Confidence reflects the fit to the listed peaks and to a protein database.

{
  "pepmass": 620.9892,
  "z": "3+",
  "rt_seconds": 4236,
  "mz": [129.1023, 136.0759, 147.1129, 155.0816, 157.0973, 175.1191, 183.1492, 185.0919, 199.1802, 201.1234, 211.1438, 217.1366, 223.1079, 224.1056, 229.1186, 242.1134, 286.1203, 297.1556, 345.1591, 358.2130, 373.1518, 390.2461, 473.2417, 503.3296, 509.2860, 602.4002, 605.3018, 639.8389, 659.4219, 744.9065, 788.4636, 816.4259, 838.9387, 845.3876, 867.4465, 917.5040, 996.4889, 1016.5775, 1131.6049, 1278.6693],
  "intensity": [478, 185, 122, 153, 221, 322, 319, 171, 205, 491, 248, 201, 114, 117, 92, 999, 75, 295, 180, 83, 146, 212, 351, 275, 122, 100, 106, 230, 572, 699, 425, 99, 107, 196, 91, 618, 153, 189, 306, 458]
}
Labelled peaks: 155.08 int PG, 157.10 a(2), 175.12 y(1), 183.15 int PL-CO, 185.09 b(2), 201.12 int LS, 211.14 int PL, 224.11 b(3)-H2O, 229.12 int VE, 242.11 b(3), 286.12 int PGM, 345.16 a(4), 358.21 int PLF, 373.15 b(4), 390.25 y(3), 473.24 int PLFD, 503.33 y(4), 602.40 y(5), 639.84 y(11)^2, 659.42 y(6), 744.91 y(13)^2, 788.46 y(7), 838.94 y(15)^2, 845.39 b(8), 917.50 y(8), 1016.58 y(9), 1131.60 y(10), 1278.67 y(11)
ID: SPGMPLFDVEEGVLSKR (near certain, 99%)
Modifications: none
Precursor error: +0.3 ppm
Intensity explained: 79%
Bonds covered: 13 of 16
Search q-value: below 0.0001
Source protein: Cardiomyopathy-associated protein 5 (Cmya5, Q70KF4)
Protein positions: 2830-2846
Organism: Mus musculus
Order not shown by the fragments: S1-P2, P5-L6, S15-K16

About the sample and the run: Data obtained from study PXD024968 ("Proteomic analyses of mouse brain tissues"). The origin of the sample is Mus musculus. The peptides come from proteins digested with trypsin. Recorded with HCD fragmentation (instrument: Q Exactive HF).